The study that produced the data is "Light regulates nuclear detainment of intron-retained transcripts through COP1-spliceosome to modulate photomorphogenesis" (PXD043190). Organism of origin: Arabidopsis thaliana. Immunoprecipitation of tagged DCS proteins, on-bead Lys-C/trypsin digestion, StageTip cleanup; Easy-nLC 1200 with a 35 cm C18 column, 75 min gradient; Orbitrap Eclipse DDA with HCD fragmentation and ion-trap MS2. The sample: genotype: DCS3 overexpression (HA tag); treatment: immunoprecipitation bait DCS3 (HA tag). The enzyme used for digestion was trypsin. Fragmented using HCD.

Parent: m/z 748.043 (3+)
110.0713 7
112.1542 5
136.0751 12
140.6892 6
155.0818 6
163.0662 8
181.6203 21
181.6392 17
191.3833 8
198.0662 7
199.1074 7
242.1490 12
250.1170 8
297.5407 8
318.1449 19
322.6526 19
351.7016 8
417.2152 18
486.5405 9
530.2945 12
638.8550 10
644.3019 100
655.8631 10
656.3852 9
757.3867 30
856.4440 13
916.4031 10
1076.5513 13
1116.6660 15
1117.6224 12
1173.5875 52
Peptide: LQQTPTPMATPGYVIPEENR - 90%
Modifications: none; Formula: C98H156N26O32S; Cleavages seen: 6 of 19; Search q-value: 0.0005; Observed mass: 2241.107 Da; Residues whose order the peaks leave open: L1-Q2, Q3-T10, G12-Y13, P16-R20
Interpreted peaks:
ion	m/z
Imm-Y	136.0751
PG internal	155.0818
TP internal	199.1074
b2	242.1490
PGY internal	318.1449
y5(2+)	322.6526
PGYV internal	417.2152
PGYVI internal	530.2945
y5	644.3019
y6	757.3867
y7	856.4440
y9	1076.5513
y10	1173.5875